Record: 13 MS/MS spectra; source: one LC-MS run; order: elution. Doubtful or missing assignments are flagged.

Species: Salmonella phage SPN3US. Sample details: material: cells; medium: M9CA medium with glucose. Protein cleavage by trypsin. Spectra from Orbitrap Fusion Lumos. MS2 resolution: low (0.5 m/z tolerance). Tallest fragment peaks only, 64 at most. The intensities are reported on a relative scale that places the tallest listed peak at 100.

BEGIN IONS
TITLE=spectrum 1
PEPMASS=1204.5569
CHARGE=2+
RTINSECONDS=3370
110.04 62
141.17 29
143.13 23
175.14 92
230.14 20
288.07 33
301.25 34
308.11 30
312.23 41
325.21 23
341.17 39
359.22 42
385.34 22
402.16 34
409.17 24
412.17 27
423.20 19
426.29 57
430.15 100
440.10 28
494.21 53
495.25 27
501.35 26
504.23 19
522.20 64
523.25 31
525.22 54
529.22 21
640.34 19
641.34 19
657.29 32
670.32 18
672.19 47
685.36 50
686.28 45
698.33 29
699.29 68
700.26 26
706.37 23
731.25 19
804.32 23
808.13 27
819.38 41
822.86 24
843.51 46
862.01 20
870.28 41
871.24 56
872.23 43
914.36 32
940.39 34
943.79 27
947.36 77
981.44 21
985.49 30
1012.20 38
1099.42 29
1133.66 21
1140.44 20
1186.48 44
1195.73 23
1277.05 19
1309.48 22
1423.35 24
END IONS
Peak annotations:
- 110.04: imm(H)
- 143.13: b2+
- 175.14: y1+
- 230.14: b3+
- 312.23: y2+
- 341.17: b4-H2O+
- 359.22: b4+
- 402.16: a5+
- 409.17: y3-NH3+
- 412.17: b5-H2O+
- 426.29: y3+
- 430.15: b5+
- 501.35: a6+
- 525.22: y4+
- 529.22: b6+
- 672.19: y5+
- 731.25: b14++
- 819.38: y6+
- 843.51: b8+
- 914.36: b9+
- 940.39: y15++
- 947.36: y7+
- 985.49: b10+
- 1099.42: b11+
- 1133.66: y19++
- 1186.48: b12+
- 1195.73: parent-H2O++
- 1309.48: y10+
- 1423.35: y11+
Top hit: AASEAVK[Carbamidomethyl]EAANSC[Carbamidomethyl]DQFFVNHR [65%]; else AASEAVKE[Carbamidomethyl]AANSC[Carbamidomethyl]DQFFVNHR [10%]
Localization is not certain.
Neutral mass: 2407.099 Da

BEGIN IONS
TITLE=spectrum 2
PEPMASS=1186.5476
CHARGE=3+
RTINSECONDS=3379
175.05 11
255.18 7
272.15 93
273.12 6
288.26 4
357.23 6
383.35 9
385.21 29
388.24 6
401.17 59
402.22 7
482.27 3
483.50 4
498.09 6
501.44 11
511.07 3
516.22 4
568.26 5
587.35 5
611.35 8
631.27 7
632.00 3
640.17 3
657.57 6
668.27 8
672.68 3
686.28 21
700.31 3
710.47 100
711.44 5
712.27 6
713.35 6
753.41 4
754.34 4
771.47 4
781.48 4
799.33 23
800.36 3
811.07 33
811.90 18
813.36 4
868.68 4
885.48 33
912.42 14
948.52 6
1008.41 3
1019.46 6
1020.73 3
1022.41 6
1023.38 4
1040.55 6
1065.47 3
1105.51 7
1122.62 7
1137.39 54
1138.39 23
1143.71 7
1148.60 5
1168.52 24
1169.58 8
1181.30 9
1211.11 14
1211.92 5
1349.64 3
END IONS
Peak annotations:
- 175.05: y1+
- 255.18: y2-NH3+
- 272.15: y2+
- 357.23: a3+
- 385.21: b3+
- 401.17: y3+
- 402.22: y3+ iso1
- 482.27: b4+
- 498.09: y4-H2O+
- 516.22: y4+
- 631.27: y11++
- 710.47: y13++
- 712.27: y6+
- 811.07: b15++
- 912.42: y17++
- 948.52: y8-NH3+
- 1019.46: y9-NH3+
- 1022.41: b9+
- 1023.38: b9+ iso1
- 1105.51: y21++
- 1137.39: b10+
- 1138.39: b10+ iso1
- 1211.11: y23++
Top hit: EVRPPAGWEDPNGTNNSDSN[Deamidated]GTPQAPRPVDEPR [80%]; else EVRPPAGWEDPN[Deamidated]GTNNSDSNGTPQAPRPVDEPR [15%]
Localization is not certain.
Neutral mass: 3556.621 Da

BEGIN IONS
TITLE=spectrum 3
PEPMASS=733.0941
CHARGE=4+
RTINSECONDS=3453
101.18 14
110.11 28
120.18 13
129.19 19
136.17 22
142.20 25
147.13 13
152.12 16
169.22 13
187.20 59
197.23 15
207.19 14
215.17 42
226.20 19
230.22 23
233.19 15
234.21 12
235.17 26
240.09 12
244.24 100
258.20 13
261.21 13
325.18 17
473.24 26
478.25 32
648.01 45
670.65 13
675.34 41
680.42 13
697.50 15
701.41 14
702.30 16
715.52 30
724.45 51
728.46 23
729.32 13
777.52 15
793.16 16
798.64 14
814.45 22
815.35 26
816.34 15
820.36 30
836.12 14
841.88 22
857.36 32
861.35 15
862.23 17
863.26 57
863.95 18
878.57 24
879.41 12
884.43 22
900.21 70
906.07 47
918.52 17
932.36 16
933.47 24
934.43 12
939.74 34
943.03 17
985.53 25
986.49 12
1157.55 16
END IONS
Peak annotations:
- 110.11: imm(H)
- 120.18: imm(F)
- 129.19: y1-H2O+
- 136.17: imm(Y)
- 147.13: y1+
- 187.20: a2+
- 197.23: b2-H2O+
- 215.17: b2+
- 226.20: y2-H2O+
- 244.24: y2+
- 325.18: b3-H2O+
- 478.25: y4+
- 648.01: y12++
- 697.50: y13++
- 728.46: y6+
- 777.52: y20+++
- 815.35: y7+
- 816.34: y7+ iso1
- 820.36: y21+++
- 862.23: b7+
- 863.26: y22+++
- 906.07: y23+++
- 939.74: y24+++
- 985.53: y9+
- 986.49: y9+ iso1
- 1157.55: y11+
Top hit: LTQEQM[Oxidation]DNFRQEVHGN[Deamidated]GLSSYPHPK [85%]
Modifications: oxidation on M6 and deamidation on N16
Neutral mass: 2928.347 Da

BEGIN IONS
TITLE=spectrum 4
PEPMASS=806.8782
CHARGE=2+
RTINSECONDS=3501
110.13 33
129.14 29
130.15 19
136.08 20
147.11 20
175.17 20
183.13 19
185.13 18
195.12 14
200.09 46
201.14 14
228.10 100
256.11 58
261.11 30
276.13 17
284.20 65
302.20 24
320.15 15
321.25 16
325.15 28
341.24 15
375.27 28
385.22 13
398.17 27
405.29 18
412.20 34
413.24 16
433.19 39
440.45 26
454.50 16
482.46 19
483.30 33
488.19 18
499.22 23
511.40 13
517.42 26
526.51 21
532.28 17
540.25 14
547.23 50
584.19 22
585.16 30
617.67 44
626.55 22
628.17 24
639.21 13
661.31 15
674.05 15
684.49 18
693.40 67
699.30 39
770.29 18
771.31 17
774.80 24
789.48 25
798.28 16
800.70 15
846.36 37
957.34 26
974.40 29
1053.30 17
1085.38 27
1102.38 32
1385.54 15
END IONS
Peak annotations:
- 110.13: imm(H)
- 129.14: y1-H2O+
- 147.11: y1+
- 200.09: a2+
- 228.10: b2+
- 261.11: y2+
- 325.15: b3+
- 341.24: y6-H2O++
- 398.17: y3+
- 499.22: y4+
- 628.17: y5+
- 639.21: b5+
- 693.40: y11++
- 699.30: y6+
- 846.36: y7+
- 974.40: y8+
- 1102.38: y9+
- 1385.54: y11+
Top hit: [Delta:H(2)C(2)]-SNPWQQFAETHNK [85%]
Modifications: an acetaldehyde adduct on the N-terminus
Neutral mass: 1611.742 Da

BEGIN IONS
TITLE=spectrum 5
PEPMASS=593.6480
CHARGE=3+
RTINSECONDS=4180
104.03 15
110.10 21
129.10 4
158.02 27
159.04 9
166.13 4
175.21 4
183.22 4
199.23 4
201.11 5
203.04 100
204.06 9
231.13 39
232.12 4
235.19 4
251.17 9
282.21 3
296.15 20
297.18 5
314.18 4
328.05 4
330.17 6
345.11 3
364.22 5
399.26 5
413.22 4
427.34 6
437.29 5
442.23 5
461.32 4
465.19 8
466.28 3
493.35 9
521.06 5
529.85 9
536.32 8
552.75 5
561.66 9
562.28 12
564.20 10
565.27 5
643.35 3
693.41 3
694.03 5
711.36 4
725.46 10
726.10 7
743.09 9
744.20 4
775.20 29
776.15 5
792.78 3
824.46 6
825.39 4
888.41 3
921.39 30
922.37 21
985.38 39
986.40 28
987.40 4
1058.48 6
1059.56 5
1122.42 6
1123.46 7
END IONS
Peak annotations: none
Top hit: no confident match
Neutral mass: 1777.922 Da

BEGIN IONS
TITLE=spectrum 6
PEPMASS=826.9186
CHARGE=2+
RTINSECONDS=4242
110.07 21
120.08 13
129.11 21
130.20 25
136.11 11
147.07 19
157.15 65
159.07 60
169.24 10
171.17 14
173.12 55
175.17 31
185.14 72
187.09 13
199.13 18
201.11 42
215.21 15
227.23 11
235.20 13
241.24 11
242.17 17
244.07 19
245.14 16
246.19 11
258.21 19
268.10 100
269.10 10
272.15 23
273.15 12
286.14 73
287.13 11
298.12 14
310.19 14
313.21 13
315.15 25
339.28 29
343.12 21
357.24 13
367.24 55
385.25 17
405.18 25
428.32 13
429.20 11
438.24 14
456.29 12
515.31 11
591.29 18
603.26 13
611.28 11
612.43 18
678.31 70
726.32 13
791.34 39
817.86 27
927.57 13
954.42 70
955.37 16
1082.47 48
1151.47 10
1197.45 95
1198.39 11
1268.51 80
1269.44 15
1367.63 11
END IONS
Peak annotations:
- 136.11: imm(Y)
- 157.15: a2+
- 159.07: imm(W)
- 175.17: y1+
- 185.14: b2+
- 258.21: a3+
- 268.10: b3-H2O+
- 286.14: b3+
- 357.24: a4+
- 367.24: b4-H2O+
- 385.25: b4+
- 405.18: y3+
- 428.32: a5+
- 438.24: b5-H2O+
- 456.29: b5+
- 591.29: y4+
- 678.31: y5+
- 791.34: y6+
- 817.86: parent-H2O++
- 954.42: y7+
- 955.37: y7+ iso1
- 1082.47: y8+
- 1197.45: y9+
- 1198.39: y9+ iso1
- 1268.51: y10+
- 1269.44: y10+ iso1
- 1367.63: y11+
Top hit: AITVAN[Deamidated]QYISWTER [40%]
Neutral mass: 1651.823 Da

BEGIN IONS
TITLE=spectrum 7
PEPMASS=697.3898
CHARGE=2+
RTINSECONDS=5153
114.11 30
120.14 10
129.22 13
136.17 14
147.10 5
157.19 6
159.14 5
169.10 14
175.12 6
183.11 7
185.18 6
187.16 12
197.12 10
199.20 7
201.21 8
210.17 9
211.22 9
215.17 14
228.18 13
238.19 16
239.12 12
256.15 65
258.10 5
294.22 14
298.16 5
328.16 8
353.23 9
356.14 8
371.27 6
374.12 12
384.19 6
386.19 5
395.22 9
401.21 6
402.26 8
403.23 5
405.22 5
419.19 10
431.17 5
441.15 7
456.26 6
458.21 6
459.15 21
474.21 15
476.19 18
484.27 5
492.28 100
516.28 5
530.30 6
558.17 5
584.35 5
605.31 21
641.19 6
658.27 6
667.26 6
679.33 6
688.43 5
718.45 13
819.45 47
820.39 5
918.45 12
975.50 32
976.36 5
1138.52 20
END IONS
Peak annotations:
- 114.11: a1+
- 120.14: imm(F)
- 136.17: imm(Y)
- 147.10: y1+
- 228.18: a2+
- 238.19: b2-H2O+
- 256.15: b2+
- 294.22: y2+
- 395.22: y3+
- 401.21: b3-H2O+
- 402.26: b3-NH3+
- 419.19: b3+
- 458.21: b4-H2O+
- 459.15: b4-NH3+
- 474.21: y4-H2O+
- 476.19: b4+
- 492.28: y4+
- 558.17: b5-NH3+
- 605.31: y5+
- 658.27: b6-H2O+
- 688.43: parent-H2O++
- 718.45: y6+
- 819.45: y7+
- 820.39: y7+ iso1
- 918.45: y8+
- 975.50: y9+
- 976.36: y9+ iso1
- 1138.52: y10+
Top hit: [Acetyl]-VNYGVTLLPTFK [55%]
Neutral mass: 1392.765 Da

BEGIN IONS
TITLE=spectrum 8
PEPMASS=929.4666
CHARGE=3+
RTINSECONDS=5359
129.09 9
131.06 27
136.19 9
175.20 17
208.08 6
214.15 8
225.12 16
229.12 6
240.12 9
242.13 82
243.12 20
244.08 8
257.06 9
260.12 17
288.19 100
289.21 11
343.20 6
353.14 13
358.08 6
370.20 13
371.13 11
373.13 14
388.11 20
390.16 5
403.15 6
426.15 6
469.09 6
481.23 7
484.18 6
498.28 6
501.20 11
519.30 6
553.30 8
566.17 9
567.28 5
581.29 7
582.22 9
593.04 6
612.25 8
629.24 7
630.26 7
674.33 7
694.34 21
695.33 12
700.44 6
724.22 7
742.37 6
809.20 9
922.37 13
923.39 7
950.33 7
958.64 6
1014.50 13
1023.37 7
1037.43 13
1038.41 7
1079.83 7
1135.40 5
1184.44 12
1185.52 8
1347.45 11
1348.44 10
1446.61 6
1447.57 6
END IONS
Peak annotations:
- 175.20: y1+
- 214.15: a2+
- 225.12: b2-NH3+
- 242.13: b2+
- 288.19: y2+
- 373.13: b3+
- 403.15: y3+
- 484.18: b4-NH3+
- 501.20: b4+
- 519.30: y8++
- 566.17: y4+
- 612.25: b5-NH3+
- 629.24: b5+
- 674.33: y10++
- 694.34: y5+
- 695.33: y5+ iso1
- 742.37: b6+
- 922.37: y7+
- 923.39: y7+ iso1
- 1014.50: y16-NH3++ or y16-H2O++
- 1037.43: y8+
- 1038.41: y8+ iso1
- 1184.44: y9+
- 1185.52: y9+ iso1
- 1446.61: y11+
- 1447.57: y11+ iso1
Top hit: LQMQQLQQN[Deamidated]NIVYFDLDKYDIR [30%]; else LQMQQLQQNN[Deamidated]IVYFDLDKYDIR [25%]; else LQMQQLQ[Deamidated]QNNIVYFDLDKYDIR [25%]; else LQMQQLQQ[Deamidated]NNIVYFDLDKYDIR [15%]
Localization is not certain.
Neutral mass: 2785.378 Da

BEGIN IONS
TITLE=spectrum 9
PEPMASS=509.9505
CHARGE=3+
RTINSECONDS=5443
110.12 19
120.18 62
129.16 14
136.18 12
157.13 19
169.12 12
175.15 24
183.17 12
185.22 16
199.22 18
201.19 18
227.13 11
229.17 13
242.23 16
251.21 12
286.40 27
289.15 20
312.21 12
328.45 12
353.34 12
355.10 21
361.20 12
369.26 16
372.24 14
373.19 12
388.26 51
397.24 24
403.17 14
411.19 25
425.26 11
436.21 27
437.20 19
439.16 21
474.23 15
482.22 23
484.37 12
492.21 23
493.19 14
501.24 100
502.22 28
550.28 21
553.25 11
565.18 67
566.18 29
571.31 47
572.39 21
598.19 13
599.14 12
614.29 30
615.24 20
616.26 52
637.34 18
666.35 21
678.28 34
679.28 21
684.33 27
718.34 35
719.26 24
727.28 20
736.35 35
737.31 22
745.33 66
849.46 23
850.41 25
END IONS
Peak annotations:
- 175.15: y1+
- 251.21: y4++
- 289.15: y2+
- 355.10: b3+
- 388.26: y3+
- 501.24: y4+
- 502.22: y4+ iso1
- 553.25: b5-H2O+
- 571.31: b5+
- 572.39: b5+ iso1
- 616.26: y5+
- 666.35: b6-H2O+
- 684.33: b6+
- 745.33: y6+
Top hit: [Acetyl]-AKLESLVEDLVNR [85%]
Modifications: acetylation on the N-terminus
Neutral mass: 1526.830 Da

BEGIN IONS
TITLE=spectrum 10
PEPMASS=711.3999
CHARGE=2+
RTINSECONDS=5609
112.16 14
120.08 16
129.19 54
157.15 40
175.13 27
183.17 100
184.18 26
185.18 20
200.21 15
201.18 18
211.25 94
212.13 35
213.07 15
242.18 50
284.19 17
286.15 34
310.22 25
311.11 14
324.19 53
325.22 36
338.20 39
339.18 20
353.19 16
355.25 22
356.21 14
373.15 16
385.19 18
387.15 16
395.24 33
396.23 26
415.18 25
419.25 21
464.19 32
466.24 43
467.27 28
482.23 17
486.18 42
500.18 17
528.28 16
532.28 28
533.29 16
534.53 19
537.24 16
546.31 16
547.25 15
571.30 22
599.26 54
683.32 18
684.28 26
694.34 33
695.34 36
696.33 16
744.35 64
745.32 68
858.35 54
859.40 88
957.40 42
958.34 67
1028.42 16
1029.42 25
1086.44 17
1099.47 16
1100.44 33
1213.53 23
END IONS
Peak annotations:
- 120.08: imm(F)
- 183.17: a2+
- 211.25: b2+
- 324.19: b3+
- 395.24: b4+
- 466.24: b5+
- 694.34: y5+
Top hit: [Delta:H(2)C(2)]-ALLAAFDFPFRK [75%]
Neutral mass: 1420.785 Da

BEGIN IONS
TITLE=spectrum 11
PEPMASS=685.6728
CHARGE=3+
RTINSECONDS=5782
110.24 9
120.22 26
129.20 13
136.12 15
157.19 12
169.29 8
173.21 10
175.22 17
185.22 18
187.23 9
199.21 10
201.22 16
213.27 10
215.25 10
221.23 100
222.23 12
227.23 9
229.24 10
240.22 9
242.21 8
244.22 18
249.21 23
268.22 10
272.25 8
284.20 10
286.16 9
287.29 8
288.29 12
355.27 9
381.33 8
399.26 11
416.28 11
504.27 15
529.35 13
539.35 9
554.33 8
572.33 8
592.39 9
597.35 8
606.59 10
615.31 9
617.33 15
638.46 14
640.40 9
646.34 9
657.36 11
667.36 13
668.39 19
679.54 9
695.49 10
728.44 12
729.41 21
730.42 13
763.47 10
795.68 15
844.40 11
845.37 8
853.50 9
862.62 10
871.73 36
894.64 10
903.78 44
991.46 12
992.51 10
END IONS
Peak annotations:
- 110.24: imm(H)
- 120.22: imm(F)
- 157.19: y1-H2O+
- 175.22: y1+
- 221.23: a2+
- 249.21: b2+
- 288.29: y2+
- 399.26: y3-NH3+
- 416.28: y3+
- 529.35: y4+
- 638.46: y10++
- 679.54: parent-H2O+++
- 695.49: y11++
- 729.41: y6+
- 763.47: b13++
- 795.68: y13++
- 844.40: y7+
- 903.78: y15++
- 991.46: y8+
- 992.51: y8+ iso1
Top hit: TFTDSLNHM[Oxidation]FDSLLQLR isolated at M+1 [98%]
Modifications: oxidation on M9
Neutral mass: 2053.997 Da (M+1 peak)

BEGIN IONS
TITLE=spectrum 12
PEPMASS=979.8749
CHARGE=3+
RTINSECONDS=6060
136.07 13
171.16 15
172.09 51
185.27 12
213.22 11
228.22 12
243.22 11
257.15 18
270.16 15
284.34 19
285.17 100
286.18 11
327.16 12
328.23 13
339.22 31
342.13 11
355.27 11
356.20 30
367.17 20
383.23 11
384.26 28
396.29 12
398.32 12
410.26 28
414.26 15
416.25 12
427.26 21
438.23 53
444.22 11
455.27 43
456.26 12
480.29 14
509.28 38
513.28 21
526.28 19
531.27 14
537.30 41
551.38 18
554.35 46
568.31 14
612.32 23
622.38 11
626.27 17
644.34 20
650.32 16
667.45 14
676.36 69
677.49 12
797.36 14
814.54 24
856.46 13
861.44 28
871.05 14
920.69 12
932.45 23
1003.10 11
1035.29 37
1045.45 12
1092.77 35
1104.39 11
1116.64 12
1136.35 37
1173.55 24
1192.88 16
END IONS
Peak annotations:
- 172.09: b2+
- 257.15: a3+
- 285.17: b3+
- 356.20: a4+
- 367.17: b4-NH3+
- 384.26: b4+
- 427.26: a5+
- 438.23: b5-NH3+
- 455.27: b5+
- 456.26: b5+ iso1
- 480.29: y4+
- 537.30: b6-NH3+
- 554.35: b6+
- 667.45: b7+
- 676.36: y6+
- 677.49: y6+ iso1
- 814.54: y17++
- 861.44: y8+
- 871.05: y18++
- 920.69: y19++
- 932.45: y9+
- 1035.29: y22++
- 1045.45: y10+
- 1092.77: y23++
- 1116.64: y11+
- 1136.35: y24++
- 1173.55: y12+
- 1192.88: y25++
Top hit: GNLVAVISN[Deamidated]GTAVLGLGNIGALAGKPVM[Oxidation]EGK [95%]
Modifications: deamidation on N9 and oxidation on M28
Neutral mass: 2936.603 Da

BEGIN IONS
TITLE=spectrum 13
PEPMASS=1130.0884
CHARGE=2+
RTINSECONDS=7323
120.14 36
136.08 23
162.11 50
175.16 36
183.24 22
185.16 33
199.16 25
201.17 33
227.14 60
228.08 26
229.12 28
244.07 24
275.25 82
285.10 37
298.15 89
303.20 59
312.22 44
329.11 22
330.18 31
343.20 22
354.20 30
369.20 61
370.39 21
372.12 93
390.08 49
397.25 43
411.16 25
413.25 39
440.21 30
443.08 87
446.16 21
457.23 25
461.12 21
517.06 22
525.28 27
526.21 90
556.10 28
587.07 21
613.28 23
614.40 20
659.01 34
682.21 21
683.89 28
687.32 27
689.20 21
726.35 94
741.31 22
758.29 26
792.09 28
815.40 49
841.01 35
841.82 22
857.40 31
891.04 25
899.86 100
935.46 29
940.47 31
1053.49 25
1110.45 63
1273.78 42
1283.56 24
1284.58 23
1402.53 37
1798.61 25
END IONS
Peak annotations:
- 120.14: imm(F)
- 136.08: imm(Y)
- 162.11: a1+
- 175.16: y1+
- 275.25: a2+
- 285.10: b2-H2O+
- 303.20: b2+
- 312.22: y2+
- 372.12: b3-H2O+
- 390.08: b3+
- 413.25: y3+
- 443.08: b4-H2O+
- 461.12: b4+
- 526.21: y4+
- 556.10: y10++
- 687.32: b6+
- 726.35: y6+
- 741.31: b7-NH3+
- 758.29: b7+
- 857.40: b8+
- 891.04: y16-H2O++
- 899.86: y16++
- 935.46: y17++
- 940.47: y8+
- 1053.49: y9+
- 1110.45: y10+
- 1273.78: y11+
- 1402.53: y12+
- 1798.61: y16+
Top hit: [Acetyl]-FLSAPEAVEYGLVDSILTHR [85%]
Modifications: acetylation on the N-terminus
Neutral mass: 2258.162 Da